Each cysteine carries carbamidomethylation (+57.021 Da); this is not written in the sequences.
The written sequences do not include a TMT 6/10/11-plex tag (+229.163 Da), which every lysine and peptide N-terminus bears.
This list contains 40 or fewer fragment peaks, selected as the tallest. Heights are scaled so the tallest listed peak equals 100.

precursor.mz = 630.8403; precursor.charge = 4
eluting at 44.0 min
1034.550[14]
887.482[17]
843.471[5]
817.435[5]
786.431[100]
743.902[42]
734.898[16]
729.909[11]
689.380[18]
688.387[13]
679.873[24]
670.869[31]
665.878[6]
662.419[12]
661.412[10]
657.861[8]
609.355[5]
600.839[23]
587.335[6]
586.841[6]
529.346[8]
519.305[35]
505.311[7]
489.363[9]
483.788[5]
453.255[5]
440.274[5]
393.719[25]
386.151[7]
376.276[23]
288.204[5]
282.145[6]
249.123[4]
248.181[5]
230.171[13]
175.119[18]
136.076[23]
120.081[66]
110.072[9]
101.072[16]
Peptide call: KYESAYGTQFTPCQLLR (confident)
Matched intensity: 78%; Backbone bonds with an ion: 12 of 16; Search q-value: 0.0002; Precursor neutral mass: 2519.332 Da; Order not fixed by the main ion series: K1-E3, G7-T8, Q14-L15
Labelled peaks:
101.072 imm Q
120.081 imm F
136.076 imm Y
175.119 y1
230.171 whole tag
249.123 int FT
288.204 y2
386.151 int PCQ
393.719 y6^2
440.274 b3^2
483.788 b4^2
519.305 b5^2
529.346 y4
600.839 b6^2
670.869 b8-H2O^2
679.873 b8^2
689.380 y5
734.898 b9-H2O^2
743.902 b9^2
786.431 y6
817.435 b10^2
887.482 y7
1034.550 y8

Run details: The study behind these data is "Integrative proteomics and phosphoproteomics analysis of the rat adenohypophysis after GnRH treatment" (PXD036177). The specimen is from Rattus norvegicus. Adenohypophysis lysed in 8 M urea, reduced, alkylated, trypsin digested, TMT labelled, high-pH reverse-phase fractionated, IMAC phosphopeptide enrichment; EASY-nLC 1200 nanoLC coupled to Q Exactive HF-X, DDA, MaxQuant. Experimental condition: material: adenohypophysis; multiplexed conditions: negative control and GnRH (gonadorelin) treated. The peptides come from proteins digested with trypsin. Fragmented using HCD.